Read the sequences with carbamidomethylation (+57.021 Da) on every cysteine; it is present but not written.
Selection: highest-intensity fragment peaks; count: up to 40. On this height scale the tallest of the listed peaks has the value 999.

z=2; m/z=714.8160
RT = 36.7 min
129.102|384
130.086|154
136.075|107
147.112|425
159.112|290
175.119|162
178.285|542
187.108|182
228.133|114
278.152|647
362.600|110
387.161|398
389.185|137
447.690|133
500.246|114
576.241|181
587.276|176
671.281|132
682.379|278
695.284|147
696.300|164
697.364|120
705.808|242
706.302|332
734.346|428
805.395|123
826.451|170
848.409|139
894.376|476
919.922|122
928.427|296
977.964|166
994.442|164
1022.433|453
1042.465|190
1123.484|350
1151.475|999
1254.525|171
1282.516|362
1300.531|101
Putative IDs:
1. RDDLSFCQEMK - 0.99
Modified residues: only the fixed ones
Chemical formula: C58H93N17O21S2
Calculated mass: 1427.6173 Da
Precursor mass error: +0.1 ppm
Explained intensity: 68%
Cleavages seen: 8 of 10
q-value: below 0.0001
Taxon: Homo sapiens
Precursor neutral mass: 1427.617 Da
Residues whose order the peaks leave open: R1-D3
Interpreted peaks: 129.102 [y1-H2O] | 130.086 [y1-NH3] | 147.112 [y1] | 278.152 [y2] | 387.161 [b3] | 389.185 [y3-H2O] | 447.690 [b7^2+] | 500.246 [b4] | 576.241 [b9^2+] | 587.276 [b5] | 695.284 [y5] | 705.808 [precursor-H2O^2+] | 706.302 [precursor-NH3^2+] | 734.346 [b6] | 894.376 [b7] | 994.442 [a8] | 1022.433 [b8] | 1042.465 [y8] | 1123.484 [a9] | 1151.475 [b9] | 1254.525 [a10] | 1282.516 [b10]

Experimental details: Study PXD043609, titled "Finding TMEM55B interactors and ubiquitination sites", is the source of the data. The sample originates from Homo sapiens. Conditions of this sample: strain: U2OS; material: cells; genotype: overexpression of TMEM55B-GFP; extract: GFP immunoprecipitation, gel bands. The digesting enzyme was trypsin. Tandem mass spectra were obtained on Orbitrap Fusion Lumos by means of HCD fragmentation.